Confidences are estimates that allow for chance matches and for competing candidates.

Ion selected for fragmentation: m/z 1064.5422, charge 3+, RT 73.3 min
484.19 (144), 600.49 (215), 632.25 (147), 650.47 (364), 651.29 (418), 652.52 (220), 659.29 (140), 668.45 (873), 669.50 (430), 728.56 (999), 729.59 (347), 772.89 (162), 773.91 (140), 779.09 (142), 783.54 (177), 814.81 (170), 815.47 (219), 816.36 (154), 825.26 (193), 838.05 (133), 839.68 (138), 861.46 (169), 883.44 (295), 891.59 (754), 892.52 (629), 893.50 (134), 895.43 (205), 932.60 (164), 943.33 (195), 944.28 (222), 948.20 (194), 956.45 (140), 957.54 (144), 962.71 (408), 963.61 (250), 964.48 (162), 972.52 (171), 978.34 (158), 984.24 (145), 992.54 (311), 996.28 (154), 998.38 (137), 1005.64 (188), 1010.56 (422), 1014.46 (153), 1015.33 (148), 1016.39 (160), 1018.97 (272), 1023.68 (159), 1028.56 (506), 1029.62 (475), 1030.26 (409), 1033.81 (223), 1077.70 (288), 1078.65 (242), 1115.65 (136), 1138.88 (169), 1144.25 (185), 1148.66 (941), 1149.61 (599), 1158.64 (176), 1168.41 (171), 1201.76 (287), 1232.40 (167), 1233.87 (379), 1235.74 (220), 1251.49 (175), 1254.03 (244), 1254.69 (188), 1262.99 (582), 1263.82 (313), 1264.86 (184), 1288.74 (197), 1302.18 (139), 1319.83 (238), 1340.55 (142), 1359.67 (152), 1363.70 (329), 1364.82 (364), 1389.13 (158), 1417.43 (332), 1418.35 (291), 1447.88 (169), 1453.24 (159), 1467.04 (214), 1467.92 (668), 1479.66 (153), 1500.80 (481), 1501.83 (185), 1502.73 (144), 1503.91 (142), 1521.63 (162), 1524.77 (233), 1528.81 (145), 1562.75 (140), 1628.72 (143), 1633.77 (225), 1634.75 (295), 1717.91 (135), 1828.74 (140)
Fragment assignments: {"600.49": "y5", "728.56": "y7", "891.59": "y8", "962.71": "y9", "1077.70": "y10", "1148.66": "y11", "1363.70": "y14", "996.28": "y21^2", "1262.99": "y26^2", "668.45": "b8", "1500.80": "b16", "1115.65": "b25^2", "1417.43": "b31^2", "1467.04": "b32^2", "1288.74": "y13-H2O", "650.47": "b8-H2O", "1201.76": "y12-H2O or b13", "669.50": "b8 13C", "729.59": "y7 13C", "963.61": "y9 13C", "1078.65": "y10 13C", "1149.61": "y11 13C", "1501.83": "b16 13C"}
Match: GAGLNAAIPDSAYEAVGASLGSAADAYGAQLVLK, probable
Elemental formula: C140H223N37O48
Calculated monoisotopic mass: 3190.6146 Da
Precursor mass error: -3.1 ppm
Intensity explained: 37%
Protein: NAD(P) transhydrogenase subunit alpha part 1 (pntAA, A0A140FVX4)
Species: Pseudomonas putida
Neutral mass: 3190.605 Da

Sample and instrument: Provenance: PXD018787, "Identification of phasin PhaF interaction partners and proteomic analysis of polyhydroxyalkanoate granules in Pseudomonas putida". Sample origin: Pseudomonas putida KT2440. Sample details: strain: KT2440; material: PHA granules; medium: M63 nitrogen-limited minimal medium with 15 mM sodium octanoate; time: 24 hours; extract: sucrose gradient granule isolation. For digestion, trypsin was used. Data were collected with CID fragmentation on LTQ Orbitrap Velos. Expect fragment mass errors of up to 0.5 m/z.